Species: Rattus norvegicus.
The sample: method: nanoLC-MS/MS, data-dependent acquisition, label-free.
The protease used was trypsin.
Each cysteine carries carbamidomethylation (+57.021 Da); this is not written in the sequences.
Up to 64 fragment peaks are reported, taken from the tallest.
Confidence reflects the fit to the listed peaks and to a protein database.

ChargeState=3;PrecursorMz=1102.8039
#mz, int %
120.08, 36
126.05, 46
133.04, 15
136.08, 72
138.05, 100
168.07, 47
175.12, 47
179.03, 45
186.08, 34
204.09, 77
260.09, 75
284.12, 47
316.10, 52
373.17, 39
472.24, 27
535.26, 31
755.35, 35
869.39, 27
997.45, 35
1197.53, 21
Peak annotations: y1 +R (175.12), y5 (535.26), y7 +GY (755.35), y8 +N (869.39), y9 +Q (997.45), y11 +EA (1197.53), b3 +SGD (260.09), b4 +L (373.17), b5 +V (472.24), imm(F) (120.08), imm(C(cam)) (133.04), imm(Y) (136.08)
Candidate: SGDLVFDPVSAFDSGEYYCEAQNGYGTAMR
How sure: highly likely
Formula: C143H204N36O51S2
Neutral mass: 3305.390 Da
Order taken from the database: S1-D3, F6-C19, E20-A21, G24-Y25, G26-M29